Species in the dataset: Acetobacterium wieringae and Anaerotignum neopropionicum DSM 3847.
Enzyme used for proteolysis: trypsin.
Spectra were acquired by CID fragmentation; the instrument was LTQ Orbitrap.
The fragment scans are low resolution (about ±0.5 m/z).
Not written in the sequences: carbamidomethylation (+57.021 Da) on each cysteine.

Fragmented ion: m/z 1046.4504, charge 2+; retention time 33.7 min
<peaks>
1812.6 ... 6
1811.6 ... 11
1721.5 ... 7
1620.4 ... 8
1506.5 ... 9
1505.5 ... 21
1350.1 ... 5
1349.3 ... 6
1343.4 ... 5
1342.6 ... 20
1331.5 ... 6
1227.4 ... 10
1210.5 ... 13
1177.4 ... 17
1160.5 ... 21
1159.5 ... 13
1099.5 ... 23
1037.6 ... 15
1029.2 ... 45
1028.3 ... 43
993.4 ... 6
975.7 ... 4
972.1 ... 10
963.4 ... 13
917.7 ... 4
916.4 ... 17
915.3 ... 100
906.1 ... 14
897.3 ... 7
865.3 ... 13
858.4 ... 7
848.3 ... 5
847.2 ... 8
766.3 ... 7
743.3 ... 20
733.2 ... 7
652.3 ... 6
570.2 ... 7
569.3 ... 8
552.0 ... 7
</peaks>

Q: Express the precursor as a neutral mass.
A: Taking the proton mass 1.00728 off the m/z and then multiplying by 2 gives 2090.886 Da.

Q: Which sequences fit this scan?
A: QELTDYDQAIGDGDHGINM
Estimated confidence: 99%

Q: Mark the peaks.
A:
569.3,b(5)-H2O+
733.2,b(6)-NH3+
743.3,y(7)+
847.2,b(7)-H2O+
865.3,b(7)+
897.3,y(9)-H2O+
915.3,y(9)+
916.4,y(9)+ isotope
917.7,y(17)++
972.1,b(18)++
993.4,b(8)+
1028.3,y(10)+
1037.6,parent-H2O++
1099.5,y(11)+
1159.5,b(10)-H2O+
1160.5,b(10)-NH3+
1177.4,b(10)+
1210.5,y(12)-NH3+
1227.4,y(12)+
1331.5,b(12)-H2O+
1342.6,y(13)+
1343.4,y(13)+ isotope
1349.3,b(12)+
1350.1,b(12)+ isotope
1505.5,y(14)+
1506.5,y(14)+ isotope
1620.4,y(15)+
1721.5,y(16)+
1811.6,b(17)-NH3+
1812.6,b(17)-NH3+ isotope

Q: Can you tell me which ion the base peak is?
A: You are looking at y(9)+ at m/z 915.3, which corresponds to the last 9 residues (GDGDHGINM), charge 1+.

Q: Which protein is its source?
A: phosphoenolpyruvate--glycerone phosphotransferase (dhaL_1, A0A1F2PKU8, Acetobacterium wieringae), residues 23 to 41 (shared; other genes: 1).